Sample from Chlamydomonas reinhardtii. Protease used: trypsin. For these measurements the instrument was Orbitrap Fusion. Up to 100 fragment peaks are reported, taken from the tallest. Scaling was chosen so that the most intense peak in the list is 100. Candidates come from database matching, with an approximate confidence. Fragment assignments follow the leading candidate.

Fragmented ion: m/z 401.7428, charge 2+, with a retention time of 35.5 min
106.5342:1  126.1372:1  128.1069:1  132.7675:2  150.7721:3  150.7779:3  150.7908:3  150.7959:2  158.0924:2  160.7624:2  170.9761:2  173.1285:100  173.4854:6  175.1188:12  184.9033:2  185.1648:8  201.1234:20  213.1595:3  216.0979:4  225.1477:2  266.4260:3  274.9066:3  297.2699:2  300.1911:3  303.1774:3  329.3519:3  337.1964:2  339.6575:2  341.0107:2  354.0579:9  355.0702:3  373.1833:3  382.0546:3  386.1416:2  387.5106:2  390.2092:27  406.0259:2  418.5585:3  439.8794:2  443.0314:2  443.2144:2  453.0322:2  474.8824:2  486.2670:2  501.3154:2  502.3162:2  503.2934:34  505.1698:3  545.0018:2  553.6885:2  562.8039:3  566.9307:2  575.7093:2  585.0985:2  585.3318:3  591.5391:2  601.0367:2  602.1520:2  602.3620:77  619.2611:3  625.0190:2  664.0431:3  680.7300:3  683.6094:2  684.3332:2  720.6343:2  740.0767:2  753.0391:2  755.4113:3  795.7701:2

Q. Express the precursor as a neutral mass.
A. Result 801.471 Da; calc: (m/z − 1.00728) × 2.

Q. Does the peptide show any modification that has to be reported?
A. The answer is no.

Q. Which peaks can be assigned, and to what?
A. 173.1285 = a2+, 602.3620 = y5+, 503.2934 = y4+, 390.2092 = y3+, 201.1234 = b2+, 175.1188 = y1+, 185.1648 = internal IV-CO, 216.0979 = internal SQ, 373.1833 = y3-NH3+, 303.1774 = y2+, 213.1595 = internal IV, 300.1911 = b3+, 585.3318 = y5-NH3+, 486.2670 = y4-NH3+, 158.0924 = y1-NH3+

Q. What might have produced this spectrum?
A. SIVISQR
P(correct): 98%
Not ruled out: n/a

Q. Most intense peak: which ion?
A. You are looking at a2+ at m/z 173.1285, which corresponds to the first 2 residues (SI), charge 1+, minus CO.

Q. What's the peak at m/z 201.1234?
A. m/z: 201.1234 | Ion: b2+ | Description: the first 2 residues (SI), charge 1+

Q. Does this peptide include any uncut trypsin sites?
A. There are none.

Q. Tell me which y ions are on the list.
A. y1, y2, y3, y4 and y5.